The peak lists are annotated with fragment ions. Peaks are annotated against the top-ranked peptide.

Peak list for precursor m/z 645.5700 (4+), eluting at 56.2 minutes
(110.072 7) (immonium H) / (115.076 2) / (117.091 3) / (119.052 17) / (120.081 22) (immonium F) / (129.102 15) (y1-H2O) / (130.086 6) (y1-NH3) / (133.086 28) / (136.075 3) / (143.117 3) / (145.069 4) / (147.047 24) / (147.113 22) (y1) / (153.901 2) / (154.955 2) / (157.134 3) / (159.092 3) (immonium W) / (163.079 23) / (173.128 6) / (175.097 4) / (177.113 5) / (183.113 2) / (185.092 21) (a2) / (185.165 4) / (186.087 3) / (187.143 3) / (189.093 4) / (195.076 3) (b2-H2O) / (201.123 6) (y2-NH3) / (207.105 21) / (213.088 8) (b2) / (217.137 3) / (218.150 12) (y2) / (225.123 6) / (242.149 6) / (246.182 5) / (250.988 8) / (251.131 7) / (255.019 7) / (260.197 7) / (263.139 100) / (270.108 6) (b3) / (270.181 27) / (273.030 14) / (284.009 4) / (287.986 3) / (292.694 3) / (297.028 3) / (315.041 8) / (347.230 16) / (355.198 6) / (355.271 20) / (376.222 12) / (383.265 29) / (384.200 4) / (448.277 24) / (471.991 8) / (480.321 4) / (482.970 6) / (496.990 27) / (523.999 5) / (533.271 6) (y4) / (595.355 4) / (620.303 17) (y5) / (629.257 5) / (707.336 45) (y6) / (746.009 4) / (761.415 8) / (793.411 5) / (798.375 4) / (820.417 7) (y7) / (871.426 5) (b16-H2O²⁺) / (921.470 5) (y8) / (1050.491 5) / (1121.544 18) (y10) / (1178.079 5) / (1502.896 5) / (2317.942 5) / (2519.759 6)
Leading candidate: DPGLQHGQLFN(deam)HLAETLSSWEAK
Chance of being right: 0.35
Lower-ranked matches: DPGLQHGQ(deam)LFNHLAETLSSWEAK - 0.25; DPGLQ(deam)HGQLFNHLAETLSSWEAK - 0.25; DPGLQHGQLFNHLAETLSSWEAK as its M+1 isotope - 0.15
Species: Homo sapiens | Neutral mass: 2578.251 Da

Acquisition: Species of origin: Homo sapiens. Digest: trypsin. These are HCD spectra.